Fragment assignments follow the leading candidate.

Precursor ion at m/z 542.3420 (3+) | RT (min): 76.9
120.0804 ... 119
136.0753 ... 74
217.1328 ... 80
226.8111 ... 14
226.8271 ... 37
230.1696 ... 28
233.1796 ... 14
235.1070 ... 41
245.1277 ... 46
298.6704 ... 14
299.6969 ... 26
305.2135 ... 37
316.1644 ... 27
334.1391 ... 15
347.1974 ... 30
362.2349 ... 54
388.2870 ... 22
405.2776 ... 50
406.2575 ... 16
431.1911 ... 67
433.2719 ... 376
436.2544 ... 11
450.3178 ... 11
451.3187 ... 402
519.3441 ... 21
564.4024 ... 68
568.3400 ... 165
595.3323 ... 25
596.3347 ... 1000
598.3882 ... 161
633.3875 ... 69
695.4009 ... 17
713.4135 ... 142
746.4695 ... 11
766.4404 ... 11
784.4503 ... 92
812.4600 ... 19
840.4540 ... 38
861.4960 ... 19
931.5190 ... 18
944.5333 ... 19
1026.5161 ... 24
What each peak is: 451.3187: y1+, 564.4024: y2+, 406.2575: b1+, 519.3441: b2+, 633.3875: b3+, 746.4695: b4+, 861.4960: b5+, 944.5333: b6-H2O+, 305.2135: whole tag
Rank 1: (tmtpro)-TLNLDTVIK(tmtpro) 0.99
Mass error: -0.9 ppm
Explained intensity: 19%
Bond coverage: 7 of 8
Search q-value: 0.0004
Source protein: Uncharacterized protein (Bd0361, Q6MQU6)
Observed mass: 1624.004 Da
Probably co-isolated: (tmtpro)-GAYPFADFK(tmtpro)/3 at m/z 541.97, with 433.2719: b2+, 596.3347: b3+, 598.3882: y2+, 713.4135: y3+, 784.4503: y4+, 840.4540: b5+, 931.5190: y5+, 1026.5161: b7+

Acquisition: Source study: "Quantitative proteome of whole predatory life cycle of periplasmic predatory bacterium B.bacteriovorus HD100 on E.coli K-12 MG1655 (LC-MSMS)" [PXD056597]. Sample source (organism): Bdellovibrio bacteriovorus HD100. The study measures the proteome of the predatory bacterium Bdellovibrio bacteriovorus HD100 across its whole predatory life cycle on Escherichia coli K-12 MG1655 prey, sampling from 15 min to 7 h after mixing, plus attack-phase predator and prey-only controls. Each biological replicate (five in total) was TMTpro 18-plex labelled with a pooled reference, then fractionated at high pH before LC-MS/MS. Sample conditions: strain: HD100 and K-12 MG1655; material: cell pellet; genotype: wild type; medium: Ca/HEPES buffer. Digestion was done with trypsin. Measurements were performed with Orbitrap Fusion Lumos as the instrument.